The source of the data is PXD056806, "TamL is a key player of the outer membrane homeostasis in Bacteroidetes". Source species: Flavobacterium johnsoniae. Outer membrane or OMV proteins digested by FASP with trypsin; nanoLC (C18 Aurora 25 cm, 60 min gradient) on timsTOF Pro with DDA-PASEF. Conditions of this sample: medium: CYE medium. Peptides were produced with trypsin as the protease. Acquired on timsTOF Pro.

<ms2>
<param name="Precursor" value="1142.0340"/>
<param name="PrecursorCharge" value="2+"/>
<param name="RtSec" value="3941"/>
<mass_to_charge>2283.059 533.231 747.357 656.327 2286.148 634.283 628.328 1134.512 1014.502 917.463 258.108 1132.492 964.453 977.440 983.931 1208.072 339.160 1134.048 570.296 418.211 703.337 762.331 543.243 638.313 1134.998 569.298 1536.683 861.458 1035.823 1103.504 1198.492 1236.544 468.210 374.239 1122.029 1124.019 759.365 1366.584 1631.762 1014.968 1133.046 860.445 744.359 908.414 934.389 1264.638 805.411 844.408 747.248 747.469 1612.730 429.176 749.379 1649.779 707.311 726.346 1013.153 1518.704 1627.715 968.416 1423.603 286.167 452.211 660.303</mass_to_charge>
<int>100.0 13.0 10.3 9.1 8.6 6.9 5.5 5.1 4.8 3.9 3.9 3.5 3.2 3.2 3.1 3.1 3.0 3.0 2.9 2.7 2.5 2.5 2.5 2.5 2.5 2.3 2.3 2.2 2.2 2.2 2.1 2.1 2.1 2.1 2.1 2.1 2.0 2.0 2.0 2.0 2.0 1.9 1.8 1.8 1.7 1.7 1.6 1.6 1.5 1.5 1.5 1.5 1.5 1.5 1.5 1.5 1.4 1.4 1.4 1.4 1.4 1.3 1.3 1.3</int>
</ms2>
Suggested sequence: EQVEGISTNYNMGLITNNER(+0.98) (confidence 0.75) / EQVEGISTNYNMGLITN(+0.98)NER (confidence 0.10)
Too few site-determining ions to place the modification firmly.
From protein: DNA-directed RNA polymerase subunit beta' (rpoC, A5FIJ4); Position in protein: 679-698; Taxon: Flavobacterium johnsoniae
Explained peaks under the best match:
b2	258.108
b3-H2O	339.160
b4-H2O	468.210
y4	533.231
b5	543.243
a6	628.328
y5	634.283
b6-H2O	638.313
b6	656.327
y6	747.357
y13-NH3^2+	762.331
b8	844.408
y7	860.445
y8	917.463
b10-H2O	1103.504
precursor-H2O^2+	1133.046
b12	1366.584
b13	1423.603
b14-H2O	1518.704
b14	1536.683
y14	1627.715
b15-H2O	1631.762
b15	1649.779
precursor	2283.059